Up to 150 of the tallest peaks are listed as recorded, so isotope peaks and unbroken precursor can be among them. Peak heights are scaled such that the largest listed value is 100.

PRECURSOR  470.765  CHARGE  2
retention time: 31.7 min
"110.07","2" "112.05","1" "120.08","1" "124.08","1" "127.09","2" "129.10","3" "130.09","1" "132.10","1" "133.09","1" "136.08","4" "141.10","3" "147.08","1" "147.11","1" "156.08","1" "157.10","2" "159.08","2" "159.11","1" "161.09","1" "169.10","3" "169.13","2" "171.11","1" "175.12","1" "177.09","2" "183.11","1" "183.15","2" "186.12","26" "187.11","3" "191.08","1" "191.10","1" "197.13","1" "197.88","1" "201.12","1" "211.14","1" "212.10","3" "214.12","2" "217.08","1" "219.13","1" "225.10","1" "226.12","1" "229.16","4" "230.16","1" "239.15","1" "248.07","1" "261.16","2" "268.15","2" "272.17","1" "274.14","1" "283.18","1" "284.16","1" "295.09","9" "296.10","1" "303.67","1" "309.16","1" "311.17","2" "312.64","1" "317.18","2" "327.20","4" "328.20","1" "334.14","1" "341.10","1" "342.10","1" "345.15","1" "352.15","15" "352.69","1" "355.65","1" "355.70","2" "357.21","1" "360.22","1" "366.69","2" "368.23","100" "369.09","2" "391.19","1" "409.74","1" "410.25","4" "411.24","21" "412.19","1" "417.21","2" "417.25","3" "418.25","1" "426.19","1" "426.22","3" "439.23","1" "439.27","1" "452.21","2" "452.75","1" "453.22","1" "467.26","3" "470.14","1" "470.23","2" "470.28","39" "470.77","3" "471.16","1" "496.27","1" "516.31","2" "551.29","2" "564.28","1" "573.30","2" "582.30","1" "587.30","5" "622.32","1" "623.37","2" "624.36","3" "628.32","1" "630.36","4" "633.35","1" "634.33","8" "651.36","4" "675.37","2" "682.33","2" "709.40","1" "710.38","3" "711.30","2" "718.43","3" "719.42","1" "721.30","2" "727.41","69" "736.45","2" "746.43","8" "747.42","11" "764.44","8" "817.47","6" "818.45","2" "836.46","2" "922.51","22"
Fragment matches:
147.11	y1 +K
261.16	y2 +N
360.22	y3 +V
417.25	y4 +G
516.31	y5 +V
630.36	y6 +N
727.41	y7 +P
214.12	b2 +NV
311.17	b3 +P
129.10	y1-H2O
130.09	y1-NH3
710.38	y7-NH3
355.70	y7-NH3²⁺
564.28	b6-NH3
186.12	a2
283.18	a3
467.26	int(PNVGV)
418.25	y4 13C
Putative peptide: NVPNVGVNK
Probability: 99%
Explained intensity: 24%
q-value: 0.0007
Protein's organism: Homo sapiens
Measured neutral mass: 939.515 Da
Order taken from the database: N1-V2

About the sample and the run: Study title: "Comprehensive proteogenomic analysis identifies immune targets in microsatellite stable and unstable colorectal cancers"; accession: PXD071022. Sample origin: Homo sapiens. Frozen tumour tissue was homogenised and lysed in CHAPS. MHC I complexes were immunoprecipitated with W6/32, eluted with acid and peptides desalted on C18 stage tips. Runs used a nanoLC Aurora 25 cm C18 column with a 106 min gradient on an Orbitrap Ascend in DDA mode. Conditions of this sample: material: primary tumor tissue (colon); clinical group: colorectal adenocarcinoma; extract: HLA class I peptides (W6/32 immunoprecipitation). No protease was added before measurement. Data were collected on Orbitrap Ascend.